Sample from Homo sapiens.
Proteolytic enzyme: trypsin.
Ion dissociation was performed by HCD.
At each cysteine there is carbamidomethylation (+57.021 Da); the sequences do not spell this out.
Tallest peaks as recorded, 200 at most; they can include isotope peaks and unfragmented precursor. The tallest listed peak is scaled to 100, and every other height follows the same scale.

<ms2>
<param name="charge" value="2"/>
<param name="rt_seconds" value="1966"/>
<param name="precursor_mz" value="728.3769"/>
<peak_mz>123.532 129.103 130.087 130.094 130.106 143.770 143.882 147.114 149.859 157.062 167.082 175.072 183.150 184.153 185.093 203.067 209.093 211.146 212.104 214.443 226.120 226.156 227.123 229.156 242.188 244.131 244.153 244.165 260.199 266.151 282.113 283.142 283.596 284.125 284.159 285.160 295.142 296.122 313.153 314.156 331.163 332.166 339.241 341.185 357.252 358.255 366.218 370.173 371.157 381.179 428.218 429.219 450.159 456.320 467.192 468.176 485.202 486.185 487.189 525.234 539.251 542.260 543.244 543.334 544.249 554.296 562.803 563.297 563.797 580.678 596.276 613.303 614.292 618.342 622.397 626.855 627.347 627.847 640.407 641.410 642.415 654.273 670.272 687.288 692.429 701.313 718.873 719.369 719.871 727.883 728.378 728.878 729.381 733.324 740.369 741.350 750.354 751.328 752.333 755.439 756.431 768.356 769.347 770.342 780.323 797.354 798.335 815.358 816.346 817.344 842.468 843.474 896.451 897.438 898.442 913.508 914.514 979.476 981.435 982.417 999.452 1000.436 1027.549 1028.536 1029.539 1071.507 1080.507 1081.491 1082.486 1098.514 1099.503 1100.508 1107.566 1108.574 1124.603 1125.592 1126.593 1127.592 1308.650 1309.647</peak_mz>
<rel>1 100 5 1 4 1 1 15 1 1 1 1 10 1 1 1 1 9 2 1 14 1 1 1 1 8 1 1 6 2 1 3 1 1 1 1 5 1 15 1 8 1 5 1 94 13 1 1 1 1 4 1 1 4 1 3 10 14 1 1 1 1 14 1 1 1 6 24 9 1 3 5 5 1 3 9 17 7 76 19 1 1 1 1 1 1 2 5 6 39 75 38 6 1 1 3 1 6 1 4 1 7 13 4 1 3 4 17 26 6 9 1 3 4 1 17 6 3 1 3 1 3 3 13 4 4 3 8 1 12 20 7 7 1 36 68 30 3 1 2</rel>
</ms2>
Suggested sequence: SDKPN[Deamidated]ASDPSVPLK (prob. 99%)
Modifications: deamidation on N5
Error: +9.6 ppm
Share of listed intensity explained: 78%
From protein: Mitochondrial genome maintenance exonuclease 1 (MGME1, Q9BQP7)
Location: 109-122
Protein's organism: Homo sapiens
Neutral mass: 1454.739 Da
Peaks accounted for:
147.114: y1
260.199: y2
357.252: y3
456.320: y4
640.407: y6
755.439: y7
842.468: y8
913.508: y9
1028.536: y10
1125.592: y11
563.297: y11²⁺
627.347: y12²⁺
203.067: b2
331.163: b3
428.218: b4
543.244: b5
614.292: b6
701.313: b7
816.346: b8
1000.436: b10
1099.503: b11
1309.647: b13
129.103: y1-H2O
130.087: y1-NH3
242.188: y2-H2O
339.241: y3-H2O
622.397: y6-H2O
1107.566: y11-H2O
554.296: y11-H2O²⁺
618.342: y12-H2O²⁺
313.153: b3-H2O
525.234: b5-H2O
596.276: b6-H2O
798.335: b8-H2O
982.417: b10-H2O
1081.491: b11-H2O
175.072: a2
1071.507: a11
719.369: precursor-H2O²⁺
719.871: precursor-NH3²⁺
728.378: precursor²⁺
167.082: PS-H2O internal
183.150: PL-CO internal
185.093: PS internal
211.146: PL internal
226.156: KP internal
244.131: DK internal
284.125: PN[Deamidated]A internal
341.185: DKP internal
371.157: PN[Deamidated]AS internal
486.185: PN[Deamidated]ASD internal
130.106: y1-H2O M+1
184.153: PL-CO internal M+1
314.156: b3-H2O M+1
332.166: b3 M+1
358.255: y3 M+1
429.219: b4 M+1
487.189: PN[Deamidated]ASD internal M+1
544.249: b5 M+1
563.797: y11²⁺ M+1
627.847: y12²⁺ M+1
641.410: y6 M+1
642.415: y6 M+2
728.878: precursor²⁺ M+1
729.381: precursor²⁺ M+2
817.344: b8 M+1
843.474: y8 M+1
914.514: y9 M+1
1029.539: y10 M+1
1082.486: b11-H2O M+1
1100.508: b11 M+1
1108.574: y11-H2O M+1
1126.593: y11 M+1
1127.592: y11 M+2